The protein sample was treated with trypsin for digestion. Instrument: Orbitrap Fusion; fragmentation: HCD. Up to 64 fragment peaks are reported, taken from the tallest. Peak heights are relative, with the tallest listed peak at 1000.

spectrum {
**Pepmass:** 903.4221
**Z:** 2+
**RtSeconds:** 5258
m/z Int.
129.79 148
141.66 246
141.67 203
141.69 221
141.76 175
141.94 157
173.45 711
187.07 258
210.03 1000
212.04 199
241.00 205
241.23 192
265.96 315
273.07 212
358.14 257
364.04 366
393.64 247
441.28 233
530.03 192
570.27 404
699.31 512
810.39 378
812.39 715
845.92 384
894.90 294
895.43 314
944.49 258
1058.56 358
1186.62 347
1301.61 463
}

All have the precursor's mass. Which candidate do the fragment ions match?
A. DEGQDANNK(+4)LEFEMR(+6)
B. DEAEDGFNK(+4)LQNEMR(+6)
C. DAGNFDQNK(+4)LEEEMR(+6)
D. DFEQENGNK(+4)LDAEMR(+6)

Option: C; peptide: DAGNFDQNK(+4)LEEEMR(+6).

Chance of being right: 0.99
Peak assignments: b2 (187.07); b4 (358.14); y4 (570.27); y5 (699.31); y13^2 (810.39); y6 (812.39); y14^2 (845.92); p-NH3^2 (894.90); y8 (1058.56); y9 (1186.62)